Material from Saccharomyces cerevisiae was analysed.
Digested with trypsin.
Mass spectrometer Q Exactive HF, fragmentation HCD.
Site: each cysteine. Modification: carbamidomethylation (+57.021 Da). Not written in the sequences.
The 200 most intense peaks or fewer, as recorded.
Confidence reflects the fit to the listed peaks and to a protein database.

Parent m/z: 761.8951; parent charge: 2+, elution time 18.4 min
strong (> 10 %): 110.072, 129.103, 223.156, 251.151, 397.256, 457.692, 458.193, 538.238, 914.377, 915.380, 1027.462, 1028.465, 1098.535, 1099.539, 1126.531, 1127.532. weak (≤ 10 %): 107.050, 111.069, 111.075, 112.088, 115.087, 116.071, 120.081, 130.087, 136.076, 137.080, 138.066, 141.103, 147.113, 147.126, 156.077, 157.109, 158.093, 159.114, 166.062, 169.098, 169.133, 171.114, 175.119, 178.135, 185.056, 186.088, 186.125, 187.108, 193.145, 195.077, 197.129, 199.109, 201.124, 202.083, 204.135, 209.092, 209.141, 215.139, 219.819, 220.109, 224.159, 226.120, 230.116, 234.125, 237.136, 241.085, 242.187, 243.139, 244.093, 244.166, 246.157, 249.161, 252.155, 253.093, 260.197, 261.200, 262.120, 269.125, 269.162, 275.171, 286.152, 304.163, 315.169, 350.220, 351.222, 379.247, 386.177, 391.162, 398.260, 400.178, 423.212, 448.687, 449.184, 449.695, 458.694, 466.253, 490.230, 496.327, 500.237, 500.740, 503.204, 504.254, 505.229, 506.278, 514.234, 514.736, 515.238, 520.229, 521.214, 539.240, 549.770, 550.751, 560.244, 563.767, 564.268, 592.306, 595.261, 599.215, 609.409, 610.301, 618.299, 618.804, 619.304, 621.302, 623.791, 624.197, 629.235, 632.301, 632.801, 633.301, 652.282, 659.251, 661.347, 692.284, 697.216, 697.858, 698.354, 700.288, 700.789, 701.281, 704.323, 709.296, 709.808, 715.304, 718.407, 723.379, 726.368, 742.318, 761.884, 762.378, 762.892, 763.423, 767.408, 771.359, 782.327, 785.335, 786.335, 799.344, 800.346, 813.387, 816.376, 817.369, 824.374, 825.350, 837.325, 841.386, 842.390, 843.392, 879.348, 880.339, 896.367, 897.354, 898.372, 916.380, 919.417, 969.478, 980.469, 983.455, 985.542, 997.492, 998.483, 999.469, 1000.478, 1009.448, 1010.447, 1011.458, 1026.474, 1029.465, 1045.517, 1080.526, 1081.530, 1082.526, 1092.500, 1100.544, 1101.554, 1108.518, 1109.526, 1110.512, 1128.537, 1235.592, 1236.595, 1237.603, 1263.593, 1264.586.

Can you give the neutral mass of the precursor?
Take the m/z, subtract 1.00728, multiply what remains by 2, and you get 1521.776 Da.

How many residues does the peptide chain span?
Length: 13 residues.

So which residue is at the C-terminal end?
K = lysine.

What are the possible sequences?
ERHDGGFDLVHIK - 99%

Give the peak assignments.
110.072 [Imm-H], 111.075 [Imm-H iso1], 112.088 [Imm-R-NH3], 120.081 [Imm-F], 129.103 [y1-H2O], 130.087 [y1-NH3], 147.113 [y1], 209.141 [VH-CO internal], 223.156 [HI-CO internal], 224.159 [HI-CO internal iso1], 237.136 [VH internal], 242.187 [y2-H2O], 251.151 [HI internal], 252.155 [HI internal iso1], 253.093 [HD internal], 260.197 [y2], 261.200 [y2 iso1], 262.120 [GGF internal], 269.125 [b2-NH3], 286.152 [b2], 350.220 [LVH internal], 351.222 [LVH internal iso1], 379.247 [y3-H2O], 397.256 [y3], 398.260 [y3 iso1], 400.178 [b7++], 423.212 [b3], 448.687 [b8-H2O++], 457.692 [b8++], 458.193 [b8++ iso1], 458.694 [b8++ iso2], 496.327 [y4], 505.229 [b9-H2O++], 514.234 [b9++], 514.736 [b9++ iso1], 515.238 [b9++ iso2], 520.229 [b4-H2O], 521.214 [b4-NH3], 538.238 [b4], 539.240 [b4 iso1], 563.767 [b10++], 564.268 [b10++ iso1], 595.261 [b5], 609.409 [y5], 623.791 [b11-NH3++], 632.301 [b11++], 632.801 [b11++ iso1], 633.301 [b11++ iso2], 652.282 [b6], 771.359 [a7], 782.327 [b7-NH3], 799.344 [b7], 800.346 [b7 iso1], 896.367 [b8-H2O], 897.354 [b8-NH3], 914.377 [b8], 915.380 [b8 iso1], 916.380 [b8 iso2], 985.542 [y9], 999.469 [a9], 1000.478 [a9 iso1], 1009.448 [b9-H2O], 1027.462 [b9], 1028.465 [b9 iso1], 1029.465 [b9 iso2], 1098.535 [a10], 1099.539 [a10 iso1], 1100.544 [a10 iso2], 1101.554 [a10 iso3], 1108.518 [b10-H2O], 1126.531 [b10], 1127.532 [b10 iso1], 1128.537 [b10 iso2], 1235.592 [a11], 1236.595 [a11 iso1], 1237.603 [a11 iso2], 1263.593 [b11], 1264.586 [b11 iso1]

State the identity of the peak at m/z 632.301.
m/z 632.301, ion b11++, the first 11 residues (ERHDGGFDLVH), charge 2+.

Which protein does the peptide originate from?
Small ribosomal subunit protein eS4B (RPS4B, P0CX36), residues 199 to 211.